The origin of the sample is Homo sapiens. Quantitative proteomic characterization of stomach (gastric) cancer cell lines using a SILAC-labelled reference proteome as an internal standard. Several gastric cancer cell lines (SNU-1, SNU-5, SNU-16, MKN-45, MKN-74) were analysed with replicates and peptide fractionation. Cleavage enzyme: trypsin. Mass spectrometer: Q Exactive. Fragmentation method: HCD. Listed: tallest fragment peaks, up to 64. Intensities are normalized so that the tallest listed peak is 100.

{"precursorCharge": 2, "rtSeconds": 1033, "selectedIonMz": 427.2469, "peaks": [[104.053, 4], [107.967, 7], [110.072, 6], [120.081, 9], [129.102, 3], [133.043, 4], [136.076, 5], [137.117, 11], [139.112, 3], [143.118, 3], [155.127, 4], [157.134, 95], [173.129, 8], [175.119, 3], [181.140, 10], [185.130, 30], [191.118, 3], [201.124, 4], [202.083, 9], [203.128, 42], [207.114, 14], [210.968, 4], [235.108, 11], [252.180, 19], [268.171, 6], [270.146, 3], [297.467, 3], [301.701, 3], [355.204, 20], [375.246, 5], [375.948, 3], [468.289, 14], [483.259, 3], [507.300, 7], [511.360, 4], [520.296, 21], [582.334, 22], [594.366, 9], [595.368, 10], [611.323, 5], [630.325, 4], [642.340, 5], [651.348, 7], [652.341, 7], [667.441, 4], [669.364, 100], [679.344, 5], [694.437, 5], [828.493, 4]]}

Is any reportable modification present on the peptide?
Yes. To be listed: a heavy SILAC label on R8.

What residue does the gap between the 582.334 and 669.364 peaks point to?
Spacing 87.030 -> serine (S), residue mass 87.032.

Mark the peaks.
181.140 -> y1 | 268.171 -> y2 | 355.204 -> y3 | 468.289 -> y4 | 582.334 -> y5 | 669.364 -> y6 | 185.130 -> b2 | 651.348 -> y6-H2O | 652.341 -> y6-NH3 | 157.134 -> a2 | 173.129 -> int. LS-CO | 201.124 -> int. LS | 202.083 -> int. SN

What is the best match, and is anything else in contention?
ALSNLSSR[Label:13C(6)] (prob. 99%)

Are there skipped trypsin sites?
The peptide contains none.

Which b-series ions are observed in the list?
b2.

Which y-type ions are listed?
y1, y2, y3, y4, y5 and y6.

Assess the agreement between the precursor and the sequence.
Error +3.7 ppm vs. calculated m/z 427.2453.